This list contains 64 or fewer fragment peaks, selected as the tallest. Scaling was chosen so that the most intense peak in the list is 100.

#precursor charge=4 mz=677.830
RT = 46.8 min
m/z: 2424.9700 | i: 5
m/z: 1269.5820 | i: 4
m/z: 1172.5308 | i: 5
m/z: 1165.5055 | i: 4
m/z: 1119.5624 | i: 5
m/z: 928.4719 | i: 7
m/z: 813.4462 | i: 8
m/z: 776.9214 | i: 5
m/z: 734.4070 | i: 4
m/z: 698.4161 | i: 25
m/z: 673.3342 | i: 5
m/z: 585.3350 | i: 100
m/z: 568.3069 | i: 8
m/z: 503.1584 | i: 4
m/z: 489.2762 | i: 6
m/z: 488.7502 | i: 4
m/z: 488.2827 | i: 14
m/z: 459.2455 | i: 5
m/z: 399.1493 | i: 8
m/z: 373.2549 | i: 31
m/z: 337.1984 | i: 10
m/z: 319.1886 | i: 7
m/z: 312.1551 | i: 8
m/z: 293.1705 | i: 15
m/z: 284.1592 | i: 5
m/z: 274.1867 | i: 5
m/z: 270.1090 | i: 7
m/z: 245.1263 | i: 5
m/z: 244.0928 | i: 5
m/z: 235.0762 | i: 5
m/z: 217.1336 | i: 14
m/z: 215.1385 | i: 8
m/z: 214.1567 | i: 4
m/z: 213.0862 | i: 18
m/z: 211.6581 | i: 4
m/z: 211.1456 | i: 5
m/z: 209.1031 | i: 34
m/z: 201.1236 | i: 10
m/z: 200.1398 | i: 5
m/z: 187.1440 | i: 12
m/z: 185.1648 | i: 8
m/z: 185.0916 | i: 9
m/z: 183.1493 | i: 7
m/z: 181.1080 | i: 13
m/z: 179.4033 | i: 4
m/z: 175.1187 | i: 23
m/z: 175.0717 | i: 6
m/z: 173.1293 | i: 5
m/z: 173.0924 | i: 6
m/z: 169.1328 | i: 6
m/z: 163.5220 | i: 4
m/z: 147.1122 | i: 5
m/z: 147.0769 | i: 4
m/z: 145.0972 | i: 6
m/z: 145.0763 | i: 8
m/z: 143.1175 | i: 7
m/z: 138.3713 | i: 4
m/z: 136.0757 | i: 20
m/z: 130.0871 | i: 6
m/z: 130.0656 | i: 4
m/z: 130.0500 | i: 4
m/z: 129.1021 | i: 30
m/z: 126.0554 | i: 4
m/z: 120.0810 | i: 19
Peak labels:
y1: 175.1187
y2: 274.1867
y3: 373.2549
y4: 488.2827
y5: 585.3350
y5²⁺: 293.1705
y6: 698.4161
y7: 813.4462
y8: 928.4719
y10: 1172.5308
b2: 209.1031
b3: 337.1984
y5-NH3: 568.3069
b3-H2O: 319.1886
a2: 181.1080
internal-TA-CO: 145.0972
internal-TA: 173.0924
internal-LP-CO: 183.1493
internal-PD-CO: 185.0916
internal-AK: 200.1398
internal-LP: 211.1456
internal-PD: 213.0862
internal-NE: 244.0928
internal-GPD: 270.1090
internal-PDV: 312.1551
internal-EGPD: 399.1493
imm(Y): 136.0757
Proposed sequence: HAKPQTANKYNEGPDEDDLPDVVR
Estimated confidence: 99%
Formula: C115H178N34O42
Calculated monoisotopic mass: 2707.2838 Da
Backbone bonds with an ion: 11 of 23
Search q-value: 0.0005
Precursor neutral mass: 2707.291 Da
Order taken from the database: H1-A2, P4-P14, D15-E16

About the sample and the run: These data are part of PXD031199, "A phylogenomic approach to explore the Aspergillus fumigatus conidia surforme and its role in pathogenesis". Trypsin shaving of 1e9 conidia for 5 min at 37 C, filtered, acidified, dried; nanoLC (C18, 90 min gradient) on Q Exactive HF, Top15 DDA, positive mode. Experimental condition: material: conidial surface peptides (trypsin shaving); medium: potato dextrose agar. Protease used: trypsin. Data acquired on Q Exactive HF.